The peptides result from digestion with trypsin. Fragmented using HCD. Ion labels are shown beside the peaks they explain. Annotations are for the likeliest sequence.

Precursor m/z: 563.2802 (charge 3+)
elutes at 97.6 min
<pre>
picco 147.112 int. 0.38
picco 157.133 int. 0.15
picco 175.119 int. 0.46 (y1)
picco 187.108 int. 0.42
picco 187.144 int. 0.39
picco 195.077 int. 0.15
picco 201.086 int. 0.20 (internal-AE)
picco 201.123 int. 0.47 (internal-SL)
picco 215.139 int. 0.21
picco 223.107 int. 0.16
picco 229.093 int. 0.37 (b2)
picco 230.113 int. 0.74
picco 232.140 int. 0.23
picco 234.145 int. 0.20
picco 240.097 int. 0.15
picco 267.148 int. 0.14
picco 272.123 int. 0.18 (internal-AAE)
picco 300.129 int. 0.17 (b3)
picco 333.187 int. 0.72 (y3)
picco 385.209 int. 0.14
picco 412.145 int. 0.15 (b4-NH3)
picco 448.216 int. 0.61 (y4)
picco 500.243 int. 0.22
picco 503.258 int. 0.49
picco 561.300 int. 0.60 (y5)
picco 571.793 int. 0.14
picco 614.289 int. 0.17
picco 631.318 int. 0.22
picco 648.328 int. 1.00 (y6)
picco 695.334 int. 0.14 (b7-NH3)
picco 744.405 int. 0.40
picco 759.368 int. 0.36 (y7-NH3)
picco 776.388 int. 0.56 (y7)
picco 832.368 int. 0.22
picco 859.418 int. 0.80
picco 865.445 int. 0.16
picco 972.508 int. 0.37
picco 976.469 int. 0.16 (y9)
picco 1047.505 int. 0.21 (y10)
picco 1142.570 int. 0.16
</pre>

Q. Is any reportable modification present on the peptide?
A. No.

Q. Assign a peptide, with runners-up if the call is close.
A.
* NNAELVAAEQSLDSAR | high, 99%